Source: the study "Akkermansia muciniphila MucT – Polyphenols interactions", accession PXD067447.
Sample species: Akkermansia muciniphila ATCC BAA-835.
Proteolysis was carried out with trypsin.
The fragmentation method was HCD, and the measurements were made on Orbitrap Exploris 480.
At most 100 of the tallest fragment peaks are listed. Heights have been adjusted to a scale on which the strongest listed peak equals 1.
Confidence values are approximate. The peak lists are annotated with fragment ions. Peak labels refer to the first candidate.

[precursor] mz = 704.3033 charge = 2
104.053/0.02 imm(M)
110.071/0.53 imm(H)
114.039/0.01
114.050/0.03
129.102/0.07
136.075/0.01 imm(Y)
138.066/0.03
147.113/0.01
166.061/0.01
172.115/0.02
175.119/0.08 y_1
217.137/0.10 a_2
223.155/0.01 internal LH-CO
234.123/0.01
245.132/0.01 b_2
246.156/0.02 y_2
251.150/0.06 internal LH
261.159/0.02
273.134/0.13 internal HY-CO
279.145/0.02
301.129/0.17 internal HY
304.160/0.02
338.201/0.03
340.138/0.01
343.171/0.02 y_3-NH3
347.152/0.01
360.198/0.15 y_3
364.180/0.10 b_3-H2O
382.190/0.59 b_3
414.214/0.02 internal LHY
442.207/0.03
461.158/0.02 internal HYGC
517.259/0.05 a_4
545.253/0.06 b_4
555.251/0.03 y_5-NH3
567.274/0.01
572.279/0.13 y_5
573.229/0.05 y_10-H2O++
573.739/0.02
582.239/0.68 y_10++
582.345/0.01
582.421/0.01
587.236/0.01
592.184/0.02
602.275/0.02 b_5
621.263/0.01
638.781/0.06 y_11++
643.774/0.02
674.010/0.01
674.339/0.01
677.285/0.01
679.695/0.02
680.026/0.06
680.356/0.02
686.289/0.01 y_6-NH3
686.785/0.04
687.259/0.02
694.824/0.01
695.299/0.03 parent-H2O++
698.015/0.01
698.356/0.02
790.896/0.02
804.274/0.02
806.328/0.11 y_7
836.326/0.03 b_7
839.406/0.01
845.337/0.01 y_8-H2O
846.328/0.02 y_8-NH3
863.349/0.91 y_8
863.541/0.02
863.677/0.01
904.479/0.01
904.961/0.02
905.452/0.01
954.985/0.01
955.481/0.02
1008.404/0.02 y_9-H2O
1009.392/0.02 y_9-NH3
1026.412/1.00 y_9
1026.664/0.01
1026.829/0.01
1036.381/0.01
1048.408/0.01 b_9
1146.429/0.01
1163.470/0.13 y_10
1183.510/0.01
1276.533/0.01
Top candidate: MLHYGCMPDNAR
Confidence: very strong, 99%
Not ruled out: nothing close
Chemical formula: C58H90N18O17S3
Monoisotopic mass: 1406.5893 Da
Precursor mass error: +1.9 ppm
Explained intensity: 86%
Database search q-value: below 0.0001
Protein: L-glutamate gamma-semialdehyde dehydrogenase (Amuc_2066, B2UPA5)
Precursor neutral mass: 1406.592 Da